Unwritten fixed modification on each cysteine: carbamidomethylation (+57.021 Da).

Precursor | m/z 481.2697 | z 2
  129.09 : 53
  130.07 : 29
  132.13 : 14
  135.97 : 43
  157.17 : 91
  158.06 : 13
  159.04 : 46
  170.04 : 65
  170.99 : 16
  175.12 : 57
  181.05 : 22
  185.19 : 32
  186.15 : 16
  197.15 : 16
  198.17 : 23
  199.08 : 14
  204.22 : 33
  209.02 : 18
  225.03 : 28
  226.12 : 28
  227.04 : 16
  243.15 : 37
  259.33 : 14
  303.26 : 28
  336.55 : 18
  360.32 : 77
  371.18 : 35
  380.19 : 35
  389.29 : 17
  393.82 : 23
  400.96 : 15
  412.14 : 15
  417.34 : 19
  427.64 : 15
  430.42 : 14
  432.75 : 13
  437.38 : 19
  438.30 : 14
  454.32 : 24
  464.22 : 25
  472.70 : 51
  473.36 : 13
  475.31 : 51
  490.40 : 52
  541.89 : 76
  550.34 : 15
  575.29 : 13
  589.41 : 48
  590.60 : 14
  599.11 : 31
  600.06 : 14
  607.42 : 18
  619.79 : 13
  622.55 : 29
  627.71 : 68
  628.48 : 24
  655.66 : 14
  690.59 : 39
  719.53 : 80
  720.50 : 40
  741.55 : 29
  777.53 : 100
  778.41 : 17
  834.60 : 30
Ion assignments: 157.17 a2+ or y1-H2O+; 175.12 y1+; 185.19 b2+; 389.29 y3+; 454.32 b5-H2O+; 472.70 precursor-H2O++; 490.40 y4+; 589.41 y5+; 590.60 y5+ isotope; 690.59 y6+; 777.53 y7+; 778.41 y7+ isotope
Best match: ALSTVTVDR [99%]
Modifications: none; Formula: C40H72N12O15; Mass error: +0.9 ppm; Explained intensity: 27%; Bonds covered: 6 of 8; Observed mass: 960.525 Da

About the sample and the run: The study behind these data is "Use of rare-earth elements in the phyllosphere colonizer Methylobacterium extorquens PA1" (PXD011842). Taxon: Methylorubrum extorquens PA1. Sample details: strain: PA1; material: bacterial cells. Digested with trypsin. The instrument was Orbitrap Fusion, and the fragmentation method was HCD. Fragment masses are of low resolution, good to about 0.5 m/z.